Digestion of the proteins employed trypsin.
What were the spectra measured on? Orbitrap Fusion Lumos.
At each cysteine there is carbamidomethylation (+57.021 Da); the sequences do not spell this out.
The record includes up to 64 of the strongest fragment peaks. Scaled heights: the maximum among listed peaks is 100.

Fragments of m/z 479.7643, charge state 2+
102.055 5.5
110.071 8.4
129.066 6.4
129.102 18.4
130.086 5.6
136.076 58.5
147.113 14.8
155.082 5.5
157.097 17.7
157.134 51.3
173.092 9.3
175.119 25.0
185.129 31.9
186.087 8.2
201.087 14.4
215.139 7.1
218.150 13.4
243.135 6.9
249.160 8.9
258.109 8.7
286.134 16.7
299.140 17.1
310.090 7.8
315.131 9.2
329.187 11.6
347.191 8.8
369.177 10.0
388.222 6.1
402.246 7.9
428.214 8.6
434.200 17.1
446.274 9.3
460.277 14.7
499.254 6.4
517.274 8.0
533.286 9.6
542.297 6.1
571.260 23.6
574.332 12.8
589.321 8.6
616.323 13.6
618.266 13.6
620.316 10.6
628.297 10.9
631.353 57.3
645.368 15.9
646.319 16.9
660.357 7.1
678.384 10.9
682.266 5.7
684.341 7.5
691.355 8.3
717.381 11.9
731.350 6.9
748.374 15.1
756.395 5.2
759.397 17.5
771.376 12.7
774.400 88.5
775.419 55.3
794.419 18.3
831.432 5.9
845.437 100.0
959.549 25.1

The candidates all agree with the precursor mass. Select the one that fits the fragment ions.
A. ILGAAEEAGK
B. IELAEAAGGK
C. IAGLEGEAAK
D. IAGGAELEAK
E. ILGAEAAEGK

D, IAGGAELEAK. How many b and y ions does each candidate match? 2 for A, 3 for B, 6 for C, 11 for D and 2 for E.

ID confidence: high
Explained peaks: 147.11 -> y1, 218.15 -> y2, 347.19 -> y3, 460.28 -> y4, 589.32 -> y5, 660.36 -> y6, 717.38 -> y7, 774.40 -> y8, 845.44 -> y9, 185.13 -> b2, 499.25 -> b6, 129.10 -> y1-H2O, 130.09 -> y1-NH3, 756.40 -> y8-H2O, 157.13 -> a2, 186.09 -> internal-AGG, 258.11 -> internal-GAE, 315.13 -> internal-GGAE, 102.06 -> E immonium
Likely co-fragmented peptide: TSSIHSGDR, 2+, precursor 480.23. Ions: 175.12 -> y1, 434.20 -> y4, 571.26 -> y5, 684.34 -> y6, 771.38 -> y7